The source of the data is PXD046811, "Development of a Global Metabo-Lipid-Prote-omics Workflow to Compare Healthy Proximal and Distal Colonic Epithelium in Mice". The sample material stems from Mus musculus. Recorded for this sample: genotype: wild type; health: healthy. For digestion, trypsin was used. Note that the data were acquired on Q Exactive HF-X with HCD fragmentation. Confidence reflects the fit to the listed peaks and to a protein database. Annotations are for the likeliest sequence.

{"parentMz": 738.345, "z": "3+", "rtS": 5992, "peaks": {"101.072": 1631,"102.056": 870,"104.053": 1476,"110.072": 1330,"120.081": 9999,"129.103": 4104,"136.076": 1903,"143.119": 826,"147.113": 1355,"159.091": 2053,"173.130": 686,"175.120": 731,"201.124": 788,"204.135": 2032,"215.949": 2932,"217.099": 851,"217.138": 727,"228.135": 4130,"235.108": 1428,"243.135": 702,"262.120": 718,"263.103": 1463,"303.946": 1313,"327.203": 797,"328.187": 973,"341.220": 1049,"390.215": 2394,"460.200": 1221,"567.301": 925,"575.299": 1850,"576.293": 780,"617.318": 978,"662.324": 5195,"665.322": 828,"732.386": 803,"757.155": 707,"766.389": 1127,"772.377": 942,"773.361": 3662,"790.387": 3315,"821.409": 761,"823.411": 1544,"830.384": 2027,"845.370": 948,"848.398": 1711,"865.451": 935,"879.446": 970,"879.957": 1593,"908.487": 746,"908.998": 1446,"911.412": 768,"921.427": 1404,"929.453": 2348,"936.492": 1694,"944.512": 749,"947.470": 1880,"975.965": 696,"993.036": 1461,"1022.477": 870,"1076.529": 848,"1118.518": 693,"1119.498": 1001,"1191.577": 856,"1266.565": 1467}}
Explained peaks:
Imm-Q 101.072
Imm-M 104.053
Imm-F 120.081
y1-H2O 129.103
y1 147.113
Imm-W 159.091
y2 204.135
a2 235.108
b2 263.103
y3 390.215
y5 575.299
y6 662.324
y7-H2O 772.377
y7-NH3 773.361
y7 790.387
b7-H2O 830.384
b7 848.398
y8 921.427
b8-H2O 929.453
b8 947.470
y17 2+ 975.965
y9 1022.477
b9-H2O 1076.529
y10 1119.498
y11 1266.565
Ranked matches: {"FDGWDKVVFN[Ammonia-loss]TMQSGQWGK": "75%"}
Measured neutral mass: 2212.013 Da